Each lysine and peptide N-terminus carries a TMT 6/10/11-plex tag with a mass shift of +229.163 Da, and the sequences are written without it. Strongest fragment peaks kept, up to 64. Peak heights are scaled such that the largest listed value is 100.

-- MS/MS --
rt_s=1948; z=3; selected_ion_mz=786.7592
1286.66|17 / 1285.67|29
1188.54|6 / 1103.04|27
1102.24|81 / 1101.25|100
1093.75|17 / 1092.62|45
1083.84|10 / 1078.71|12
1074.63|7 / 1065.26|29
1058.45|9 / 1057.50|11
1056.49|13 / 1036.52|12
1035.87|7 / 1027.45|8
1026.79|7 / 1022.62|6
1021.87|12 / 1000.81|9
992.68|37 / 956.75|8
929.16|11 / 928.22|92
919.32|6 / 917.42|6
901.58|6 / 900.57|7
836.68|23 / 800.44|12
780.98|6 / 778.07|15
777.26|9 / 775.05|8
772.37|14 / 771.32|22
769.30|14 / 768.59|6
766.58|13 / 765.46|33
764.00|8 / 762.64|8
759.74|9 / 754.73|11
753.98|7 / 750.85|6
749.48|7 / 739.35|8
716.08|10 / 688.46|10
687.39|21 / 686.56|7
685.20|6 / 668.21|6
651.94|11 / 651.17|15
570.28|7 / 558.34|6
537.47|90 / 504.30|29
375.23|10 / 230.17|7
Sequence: SIQEIQELDKDD(-18.01)ESLR
Estimated confidence: about even
Runners-up: SIQEIQELDKD(-18.01)DESLR (about even)
Too few site-determining ions to place the modification firmly.
Protein: Rho GDP-dissociation inhibitor 1 (ARHGDIA, P52565)
Residues: 34-49
Species: Homo sapiens
Neutral mass: 2357.256 Da
Interpreted peaks (top candidate): y3 (375.23); y4 (504.30); y7^2 (537.47); y8 (1188.54); y9^2 (651.17); y10^2 (716.08); y12^2 (836.68); y15^2 (1021.87); b3 (558.34); b4 (687.39); b5 (800.44); b9 (1285.67); b12^2 (928.22); b13^2 (992.68); b14^2 (1036.52); b15^2 (1092.62); y7-NH3 (1056.49); a6 (900.57); p-H2O^3 (780.98); b4+i (688.46); b9+i (1286.66)

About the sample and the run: Material from Homo sapiens was analysed. Enzyme used for proteolysis: trypsin. The measurements used Orbitrap Fusion Lumos as the mass spectrometer and CID for fragmentation. Fragment tolerance: 0.5 m/z.